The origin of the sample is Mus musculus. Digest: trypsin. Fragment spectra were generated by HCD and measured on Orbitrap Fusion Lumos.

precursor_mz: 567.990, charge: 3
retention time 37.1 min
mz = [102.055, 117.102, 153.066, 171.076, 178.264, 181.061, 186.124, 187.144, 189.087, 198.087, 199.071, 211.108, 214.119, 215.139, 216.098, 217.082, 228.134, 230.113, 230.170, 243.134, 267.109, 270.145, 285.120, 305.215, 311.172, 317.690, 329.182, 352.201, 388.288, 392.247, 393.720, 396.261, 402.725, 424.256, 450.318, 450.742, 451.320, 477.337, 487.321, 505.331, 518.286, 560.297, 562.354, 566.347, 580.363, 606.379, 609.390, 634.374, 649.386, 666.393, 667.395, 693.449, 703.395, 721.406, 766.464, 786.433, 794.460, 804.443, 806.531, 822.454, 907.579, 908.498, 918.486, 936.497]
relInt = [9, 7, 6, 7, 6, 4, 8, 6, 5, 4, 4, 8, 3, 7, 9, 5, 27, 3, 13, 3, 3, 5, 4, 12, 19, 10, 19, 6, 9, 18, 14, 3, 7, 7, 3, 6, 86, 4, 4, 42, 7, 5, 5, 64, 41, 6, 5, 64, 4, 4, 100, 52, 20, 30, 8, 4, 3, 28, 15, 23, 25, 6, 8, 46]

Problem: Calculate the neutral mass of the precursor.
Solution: The calculation (m/z − 1.00728) × 3 returns 1700.948 Da.

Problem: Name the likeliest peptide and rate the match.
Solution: [+304.2071]-SLESTNVTDK[+304.2071]
Probability correct: 0.99
Alternative assignments: none

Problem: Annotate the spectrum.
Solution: {"y3": 667.40, "y1": 451.32, "b3": 634.37, "y2": 566.35, "b6": 936.50, "b2": 505.33, "b4": 721.41, "b5-18": 804.44, "b5": 822.45, "b4-18": 703.40, "b1": 392.25, "whole tag": 305.22, "immonium E": 102.06, "int TN": 216.10, "y4": 766.46, "int NV-28": 186.12, "b6-18": 918.49, "int LE-28": 215.14, "int ST-18": 171.08, "a3": 606.38, "a6": 908.50, "int ST": 189.09, "int ES": 217.08, "int ES-18": 199.07, "y3-18": 649.39, "b2-18": 487.32, "int TN-18": 198.09, "a2": 477.34, "a5": 794.46, "int NV": 214.12, "int LE": 243.13}

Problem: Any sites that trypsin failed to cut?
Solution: It has none.

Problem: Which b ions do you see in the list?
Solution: b1, b2, b3, b4, b5 and b6.

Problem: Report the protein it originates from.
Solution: Cysteine and glycine-rich protein 3 (Csrp3, P50462), residues 153 to 162.

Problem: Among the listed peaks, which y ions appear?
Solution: y1, y2, y3 and y4.